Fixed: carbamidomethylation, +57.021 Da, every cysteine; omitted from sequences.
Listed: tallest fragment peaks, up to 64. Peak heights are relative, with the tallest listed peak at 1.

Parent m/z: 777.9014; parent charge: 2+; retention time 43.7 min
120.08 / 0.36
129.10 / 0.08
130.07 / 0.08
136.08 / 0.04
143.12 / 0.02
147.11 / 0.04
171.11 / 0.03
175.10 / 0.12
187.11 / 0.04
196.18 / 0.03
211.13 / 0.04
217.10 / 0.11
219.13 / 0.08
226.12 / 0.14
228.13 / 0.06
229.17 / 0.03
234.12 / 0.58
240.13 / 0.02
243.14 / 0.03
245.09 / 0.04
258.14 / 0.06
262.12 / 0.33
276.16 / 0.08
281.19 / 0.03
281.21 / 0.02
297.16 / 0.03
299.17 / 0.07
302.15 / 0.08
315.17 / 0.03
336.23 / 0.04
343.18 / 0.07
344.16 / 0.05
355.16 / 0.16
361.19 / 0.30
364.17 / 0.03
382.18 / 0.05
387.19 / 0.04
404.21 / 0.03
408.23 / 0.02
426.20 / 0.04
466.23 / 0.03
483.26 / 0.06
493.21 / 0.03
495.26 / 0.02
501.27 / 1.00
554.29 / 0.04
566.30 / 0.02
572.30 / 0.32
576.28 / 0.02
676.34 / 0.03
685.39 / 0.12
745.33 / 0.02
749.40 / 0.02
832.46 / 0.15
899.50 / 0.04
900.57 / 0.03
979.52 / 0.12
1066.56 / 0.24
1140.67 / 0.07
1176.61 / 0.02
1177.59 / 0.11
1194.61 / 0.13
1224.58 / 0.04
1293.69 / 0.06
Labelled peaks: {"y1": 147.11, "y2": 276.16, "y3": 404.21, "y4": 501.27, "y5": 572.30, "y6": 685.39, "y7": 832.46, "y8": 979.52, "y9": 1066.56, "y10": 1194.61, "y11": 1293.69, "b2": 262.12, "b3": 361.19, "b5": 576.28, "y1-H2O": 129.10, "y2-H2O": 258.14, "y3-NH3": 387.19, "y4-H2O": 483.26, "y5-H2O": 554.29, "y10-H2O": 1176.61, "y10-NH3": 1177.59, "b2-NH3": 245.09, "b3-H2O": 343.18, "b3-NH3": 344.16, "a2": 234.12, "internal-PQ": 226.12, "internal-VQ": 228.13, "internal-APQ": 297.16, "internal-VQS": 315.17, "internal-PQE": 355.16, "internal-SFF-H2O": 364.17, "internal-SFF": 382.18, "internal-FFL": 408.23, "internal-APQE": 426.20, "internal-SFFL": 495.26, "immonium F": 120.08}
Candidate: NFVQSFFLAPQEK - very high
PTMs: none
Calculated monoisotopic mass: 1553.7878 Da
Explained intensity: 80%
Cleavages seen: 11 of 12
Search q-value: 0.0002
Neutral mass: 1553.788 Da
Order not fixed by the main ion series: N1-F2

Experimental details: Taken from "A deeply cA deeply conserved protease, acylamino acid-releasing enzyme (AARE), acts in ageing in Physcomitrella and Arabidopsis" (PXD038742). Protonema extracts; anti-GFP (GFP-Trap) immunoprecipitation of Citrine-tagged AARE; SDS-PAGE band excision or on-bead trypsin digestion, C18 StageTips; nanoLC-MS/MS on Orbitrap Q Exactive Plus; Mascot and MaxQuant label-free quantification. Sample conditions: organism: Physcomitrella patens. Protease for the digest: trypsin.